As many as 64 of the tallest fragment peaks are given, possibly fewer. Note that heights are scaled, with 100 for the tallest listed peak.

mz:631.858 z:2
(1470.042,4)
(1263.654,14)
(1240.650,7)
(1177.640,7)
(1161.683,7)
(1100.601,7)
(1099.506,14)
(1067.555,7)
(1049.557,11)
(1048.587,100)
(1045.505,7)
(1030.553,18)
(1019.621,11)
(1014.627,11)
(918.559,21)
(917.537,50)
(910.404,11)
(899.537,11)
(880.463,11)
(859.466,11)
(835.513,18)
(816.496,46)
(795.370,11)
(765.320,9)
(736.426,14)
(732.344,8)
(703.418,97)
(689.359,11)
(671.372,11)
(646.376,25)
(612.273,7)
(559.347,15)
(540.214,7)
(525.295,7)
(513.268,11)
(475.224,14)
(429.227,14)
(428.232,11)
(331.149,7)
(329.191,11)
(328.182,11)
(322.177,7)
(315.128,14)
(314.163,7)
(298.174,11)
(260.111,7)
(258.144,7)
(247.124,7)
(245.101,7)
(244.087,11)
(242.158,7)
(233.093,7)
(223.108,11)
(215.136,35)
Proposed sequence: TLMTLGSLAVTR - 99%
Modifications: none
Calculated monoisotopic mass: 1261.7064 Da
Cleavages seen: 7 of 11
Labelled peaks:
(1470.042,4) unknown
(1263.654,14) unknown
(1240.650,7) unknown
(1177.640,7) unknown
(1161.683,7) y11
(1100.601,7) unknown
(1099.506,14) unknown
(1067.555,7) unknown
(1049.557,11) unknown
(1048.587,100) y10
(1045.505,7) unknown
(1030.553,18) y10-H2O
(1019.621,11) unknown
(1014.627,11) unknown
(918.559,21) unknown
(917.537,50) y9
(910.404,11) unknown
(899.537,11) y9-H2O
(880.463,11) unknown
(859.466,11) unknown
(835.513,18) unknown
(816.496,46) y8
(795.370,11) unknown
(765.320,9) unknown
(736.426,14) unknown
(732.344,8) unknown
(703.418,97) y7
(689.359,11) unknown
(671.372,11) unknown
(646.376,25) y6
(612.273,7) unknown
(559.347,15) y5
(540.214,7) unknown
(525.295,7) unknown
(513.268,11) unknown
(475.224,14) unknown
(429.227,14) unknown
(428.232,11) unknown
(331.149,7) unknown
(329.191,11) unknown
(328.182,11) unknown
(322.177,7) unknown
(315.128,14) unknown
(314.163,7) unknown
(298.174,11) unknown
(260.111,7) unknown
(258.144,7) int(LGS)
(247.124,7) unknown
(245.101,7) unknown
(244.087,11) unknown
(242.158,7) unknown
(233.093,7) int(MT)
(223.108,11) unknown
(215.136,35) b2

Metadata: The sample was prepared from Oncorhynchus mykiss. Sample details: material: posterior intestinal mucosa; treatment: Yersinia ruckeri biotype 1 (CSF007-82) bath exposure; time: 3 days post exposure; extract: FASP tryptic digest. Enzyme used for proteolysis: trypsin. The measurements were made on TripleTOF 5600.